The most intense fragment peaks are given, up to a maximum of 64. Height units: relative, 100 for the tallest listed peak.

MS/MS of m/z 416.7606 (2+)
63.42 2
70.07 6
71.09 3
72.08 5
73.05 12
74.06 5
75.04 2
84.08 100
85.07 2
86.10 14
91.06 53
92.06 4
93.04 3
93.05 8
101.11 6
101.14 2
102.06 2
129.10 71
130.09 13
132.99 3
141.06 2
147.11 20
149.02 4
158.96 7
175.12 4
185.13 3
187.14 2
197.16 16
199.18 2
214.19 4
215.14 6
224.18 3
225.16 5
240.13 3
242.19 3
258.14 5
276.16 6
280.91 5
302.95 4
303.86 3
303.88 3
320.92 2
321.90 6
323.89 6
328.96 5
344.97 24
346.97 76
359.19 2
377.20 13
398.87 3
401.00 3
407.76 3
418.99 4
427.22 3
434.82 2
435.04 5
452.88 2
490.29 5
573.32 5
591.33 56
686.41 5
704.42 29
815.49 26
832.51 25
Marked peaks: immonium K-NH3 = 84.08, y1-H2O = 129.10, y5 = 591.33, y6 = 704.42, precursor = 832.51, y1 = 147.11, immonium L/I = 86.10, y3 = 377.20, y1-NH3 = 130.09, a1 = 101.11, y2 = 276.16, y5-H2O = 573.32, y2-H2O = 258.14, immonium T = 74.06, b6 = 686.41, b2-NH3 = 225.16, y4 = 490.29, a2 = 214.19, b2-H2O = 224.18, b2 = 242.19, precursor-H2O++ = 407.76, immonium E = 102.06, y3-H2O = 359.19
Peptide candidates:
  KITLTEK, 0.99
PTMs: none
Molecular formula: C37H69N9O12
Theoretical neutral mass: 831.5066 Da
Share of listed intensity explained: 54%
Bonds covered: 6 of 6
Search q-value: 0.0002

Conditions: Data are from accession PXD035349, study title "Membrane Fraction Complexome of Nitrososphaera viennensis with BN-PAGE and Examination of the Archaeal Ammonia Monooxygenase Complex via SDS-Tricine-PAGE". Sampled organism(s): Nitrososphaera viennensis EN76. Sample details: strain: EN76; material: membrane fraction; medium: freshwater medium with ammonium chloride and pyruvate; setting: continuous bioreactor culture; extract: n-dodecyl-beta-D-maltoside solubilised membrane proteins, gel bands. Digestion enzyme: trypsin. Acquisition was done on Q Exactive HF. The peak lists were processed by MaxQuant, which moves fragments of known charge to their 1+ m/z.